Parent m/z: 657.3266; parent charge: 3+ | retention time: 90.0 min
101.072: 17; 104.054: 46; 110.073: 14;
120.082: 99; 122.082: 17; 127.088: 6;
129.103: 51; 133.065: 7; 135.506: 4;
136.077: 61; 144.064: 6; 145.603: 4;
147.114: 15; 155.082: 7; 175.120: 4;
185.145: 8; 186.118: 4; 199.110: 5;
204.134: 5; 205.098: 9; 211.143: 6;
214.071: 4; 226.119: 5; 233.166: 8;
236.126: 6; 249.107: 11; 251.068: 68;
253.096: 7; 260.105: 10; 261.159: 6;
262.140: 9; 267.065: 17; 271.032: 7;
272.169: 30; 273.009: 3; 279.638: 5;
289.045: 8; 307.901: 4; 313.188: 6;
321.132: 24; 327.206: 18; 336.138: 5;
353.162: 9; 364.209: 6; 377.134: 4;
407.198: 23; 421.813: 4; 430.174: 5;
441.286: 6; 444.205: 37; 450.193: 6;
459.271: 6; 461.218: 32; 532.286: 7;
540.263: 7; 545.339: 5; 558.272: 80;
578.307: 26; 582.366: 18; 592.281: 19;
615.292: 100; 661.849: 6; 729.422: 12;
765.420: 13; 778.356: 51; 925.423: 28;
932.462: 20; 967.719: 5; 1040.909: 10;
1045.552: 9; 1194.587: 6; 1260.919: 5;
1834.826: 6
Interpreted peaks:
147.114,y1
204.134,y2
461.218,y5
558.272,y6
279.638,y6++
615.292,y7
778.356,y8
925.423,y9
1194.587,y12
661.849,y13++
205.098,b2
336.138,b3
932.462,b9
1045.552,b10
129.103,y1-H2O
127.088,internal GP-CO
155.082,internal GP
226.119,internal QP
233.166,internal LF-CO
260.105,internal MQ
261.159,internal LF
313.188,internal PSK
582.366,internal PSKGVL
101.072,imm Q
104.054,imm M
120.082,imm F
136.077,imm Y
Best candidate: FGMQPSKGVLFYGPPGCGK
Match probability: 99%
Mods: none
Elemental formula: C91H136N22O23S2
Monoisotopic mass: 1968.9590 Da
Error: -0.5 ppm
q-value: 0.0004
Order taken from the database: F1-G2, Q4-S6, G8-V9, P15-C17

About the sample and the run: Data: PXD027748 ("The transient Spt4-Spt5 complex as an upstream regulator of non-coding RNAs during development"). Source species: Paramecium tetraurelia. Recorded for this sample: material: whole-cell extract; time: beginning of sexual cycle (meiosis); medium: WGP medium, then starved; extract: anti-FLAG immunoprecipitate. Protease: trypsin. Spectra were acquired on Q Exactive.